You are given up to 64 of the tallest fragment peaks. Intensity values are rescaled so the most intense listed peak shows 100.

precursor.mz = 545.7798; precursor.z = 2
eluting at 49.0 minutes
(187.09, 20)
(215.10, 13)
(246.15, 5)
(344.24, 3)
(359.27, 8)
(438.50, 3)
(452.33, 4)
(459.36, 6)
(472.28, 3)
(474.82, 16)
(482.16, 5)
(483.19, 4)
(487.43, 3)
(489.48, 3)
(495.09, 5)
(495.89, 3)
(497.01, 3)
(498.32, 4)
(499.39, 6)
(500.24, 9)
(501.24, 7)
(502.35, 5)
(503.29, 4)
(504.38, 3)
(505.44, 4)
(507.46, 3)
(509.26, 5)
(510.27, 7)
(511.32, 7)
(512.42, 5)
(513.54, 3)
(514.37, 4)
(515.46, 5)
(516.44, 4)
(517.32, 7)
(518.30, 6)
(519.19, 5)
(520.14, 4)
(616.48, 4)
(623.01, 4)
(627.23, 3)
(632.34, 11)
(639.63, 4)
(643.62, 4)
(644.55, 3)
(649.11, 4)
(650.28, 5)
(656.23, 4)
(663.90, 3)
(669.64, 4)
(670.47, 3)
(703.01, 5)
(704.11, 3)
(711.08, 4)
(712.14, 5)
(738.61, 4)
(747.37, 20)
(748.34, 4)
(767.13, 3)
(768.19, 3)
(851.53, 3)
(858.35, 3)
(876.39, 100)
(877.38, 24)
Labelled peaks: y2 (246.15); y3 (359.27); y5 (632.34); y6 (747.37); y7 (876.39); b2 (215.10); b3 (344.24); y7-H2O (858.35); a2 (187.09); y6 M+1 (748.34); y7 M+1 (877.38)
Candidate: TIEDSWLAR, 0.99
Molecular formula: C48H75N13O16
Theoretical neutral mass: 1089.5455 Da
Precursor error: -0.4 ppm
Bonds covered: 5 of 8
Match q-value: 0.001
Organism: Trypanosoma cruzi

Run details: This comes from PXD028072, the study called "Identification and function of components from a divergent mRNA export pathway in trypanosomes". Taxonomy: Trypanosoma cruzi Dm28c. Peptides were produced with trypsin as the protease. Acquisition was done on LTQ Orbitrap XL ETD. Expect fragment mass errors of up to 0.5 m/z.